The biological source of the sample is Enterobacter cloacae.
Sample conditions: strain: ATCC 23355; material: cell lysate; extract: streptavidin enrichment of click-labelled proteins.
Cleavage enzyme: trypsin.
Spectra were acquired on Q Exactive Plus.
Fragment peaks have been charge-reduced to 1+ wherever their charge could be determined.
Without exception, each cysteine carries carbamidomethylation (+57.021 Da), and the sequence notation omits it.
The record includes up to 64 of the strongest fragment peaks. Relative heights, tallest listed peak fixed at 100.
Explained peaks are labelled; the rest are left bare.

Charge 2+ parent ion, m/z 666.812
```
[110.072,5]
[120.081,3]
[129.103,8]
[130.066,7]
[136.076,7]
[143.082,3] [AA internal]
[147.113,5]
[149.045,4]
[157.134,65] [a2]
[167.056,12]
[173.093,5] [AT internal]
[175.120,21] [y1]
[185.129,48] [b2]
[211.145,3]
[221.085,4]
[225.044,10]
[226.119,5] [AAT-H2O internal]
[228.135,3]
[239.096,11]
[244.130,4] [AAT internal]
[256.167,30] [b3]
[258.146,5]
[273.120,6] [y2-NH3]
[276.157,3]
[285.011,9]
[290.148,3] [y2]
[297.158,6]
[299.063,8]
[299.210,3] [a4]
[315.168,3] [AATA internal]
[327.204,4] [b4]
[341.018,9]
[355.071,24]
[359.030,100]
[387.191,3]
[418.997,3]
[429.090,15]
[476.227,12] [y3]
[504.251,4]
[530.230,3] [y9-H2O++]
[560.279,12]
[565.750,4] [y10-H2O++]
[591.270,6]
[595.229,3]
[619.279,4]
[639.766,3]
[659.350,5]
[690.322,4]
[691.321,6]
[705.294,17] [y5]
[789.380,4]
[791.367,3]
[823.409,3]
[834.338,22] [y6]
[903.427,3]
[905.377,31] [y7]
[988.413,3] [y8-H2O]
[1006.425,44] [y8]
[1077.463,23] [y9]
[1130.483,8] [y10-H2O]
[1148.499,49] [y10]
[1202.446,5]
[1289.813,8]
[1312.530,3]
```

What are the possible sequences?
AIAATAENDWDR (0.99)